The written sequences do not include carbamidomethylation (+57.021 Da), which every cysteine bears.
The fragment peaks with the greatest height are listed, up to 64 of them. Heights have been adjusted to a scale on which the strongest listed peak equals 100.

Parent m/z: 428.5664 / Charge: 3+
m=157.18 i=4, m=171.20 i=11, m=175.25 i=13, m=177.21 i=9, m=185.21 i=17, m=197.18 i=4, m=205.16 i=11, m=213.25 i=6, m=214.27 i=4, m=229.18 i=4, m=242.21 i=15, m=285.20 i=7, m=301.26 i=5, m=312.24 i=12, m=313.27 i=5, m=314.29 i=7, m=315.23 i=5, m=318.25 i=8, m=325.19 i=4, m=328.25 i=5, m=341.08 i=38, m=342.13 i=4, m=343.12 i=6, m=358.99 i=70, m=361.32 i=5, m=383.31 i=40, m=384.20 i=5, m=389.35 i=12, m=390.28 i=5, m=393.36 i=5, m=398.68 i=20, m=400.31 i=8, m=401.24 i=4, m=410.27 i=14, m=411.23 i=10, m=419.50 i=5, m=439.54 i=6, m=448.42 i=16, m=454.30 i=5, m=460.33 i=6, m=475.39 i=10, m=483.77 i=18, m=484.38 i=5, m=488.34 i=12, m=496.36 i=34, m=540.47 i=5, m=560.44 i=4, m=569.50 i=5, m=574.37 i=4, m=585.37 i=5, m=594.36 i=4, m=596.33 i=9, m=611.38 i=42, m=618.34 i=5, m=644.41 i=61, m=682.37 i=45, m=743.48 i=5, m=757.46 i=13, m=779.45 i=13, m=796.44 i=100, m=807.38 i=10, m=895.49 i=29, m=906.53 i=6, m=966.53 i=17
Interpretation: FGLAVNADIAHR - confident, 99%
Molecular formula: C57H90N18O16; Theoretical neutral mass: 1282.6782 Da; Error: -0.7 ppm; Intensity explained: 53%; Bond coverage: 10 of 11; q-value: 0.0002
Marked peaks: 796.44 = y7+ | 682.37 = y6+ | 611.38 = y5+ | 383.31 = y3+ | 496.36 = y4+ | 895.49 = y8+ | 398.68 = y7++ | 483.77 = y9++ | 966.53 = y9+ | 448.42 = y8++ | 779.45 = y7-NH3+ | 175.25 = y1+ | 488.34 = b5+ | 312.24 = y2+ | 389.35 = b4+ | 205.16 = b2+ | 177.21 = a2+ | 318.25 = b3+ | 460.33 = a5+ | 540.47 = y10++ | 585.37 = b6-NH3+ | 384.20 = y3+ isotope | 328.25 = b7-H2O++ | 594.36 = y5-NH3+

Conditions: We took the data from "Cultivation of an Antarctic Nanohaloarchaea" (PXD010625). Recorded for this sample: run type: fraction series; organism: Candidatus Nanohaloarchaeum antarcticus with Halorubrum lacusprofundi (enrichment co-culture); material: cells (whole cell protein extract); extract: SDS-PAGE gel slice, in-gel trypsin digest; fraction: gel slice 52-95 kDa. Cleavage enzyme: trypsin. The instrument used was Orbitrap Fusion Lumos. MS2 resolution: low (0.5 m/z tolerance).